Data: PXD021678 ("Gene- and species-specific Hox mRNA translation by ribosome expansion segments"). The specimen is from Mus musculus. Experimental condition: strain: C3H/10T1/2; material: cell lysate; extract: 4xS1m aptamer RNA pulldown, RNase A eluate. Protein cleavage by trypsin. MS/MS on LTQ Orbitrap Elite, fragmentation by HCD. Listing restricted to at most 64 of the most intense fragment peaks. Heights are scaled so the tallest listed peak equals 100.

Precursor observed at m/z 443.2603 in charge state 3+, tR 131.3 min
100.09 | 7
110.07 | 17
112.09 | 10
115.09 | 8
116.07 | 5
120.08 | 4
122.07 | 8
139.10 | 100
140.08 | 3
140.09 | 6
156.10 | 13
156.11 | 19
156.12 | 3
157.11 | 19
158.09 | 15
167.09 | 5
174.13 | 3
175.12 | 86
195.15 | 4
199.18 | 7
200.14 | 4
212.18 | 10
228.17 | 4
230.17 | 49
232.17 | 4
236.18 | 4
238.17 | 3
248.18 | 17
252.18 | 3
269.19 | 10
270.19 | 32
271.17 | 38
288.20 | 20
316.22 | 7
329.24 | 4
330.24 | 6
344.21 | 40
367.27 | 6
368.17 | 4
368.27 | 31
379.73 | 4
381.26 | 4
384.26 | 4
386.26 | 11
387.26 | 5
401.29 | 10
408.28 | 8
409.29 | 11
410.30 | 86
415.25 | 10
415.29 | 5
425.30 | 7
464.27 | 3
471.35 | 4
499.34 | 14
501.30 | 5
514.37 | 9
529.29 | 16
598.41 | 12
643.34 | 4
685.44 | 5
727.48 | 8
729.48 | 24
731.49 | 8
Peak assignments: 112.09 is Imm-R-17, 157.11 is y1-18, 158.09 is y1-17, 175.12 is y1, 230.17 is cleaved tag, 270.19 is y2-18, 271.17 is y2-17, 288.20 is y2, 316.22 is a1, 344.21 is b1, 384.26 is y3-17, 387.26 is a2, 401.29 is y3, 501.30 is a3, 514.37 is y4, 529.29 is b3, 643.34 is b4, 685.44 is y6
Match: (tmt)-NANNGNLLLR [firm]
PTMs: a TMT 6/10/11-plex tag on the N-terminus | Chemical formula: C53[13C]4H99N18[15N]O17 | Calculated monoisotopic mass: 1326.7571 Da | Share of listed intensity explained: 41% | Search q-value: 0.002 | Protein match: Lupus La protein homolog (Ssb, P32067) | Residues: 287-296 | Taxon: Mus musculus | Observed mass: 1326.759 Da | Residues whose order the peaks leave open: A2-N3, G5-N6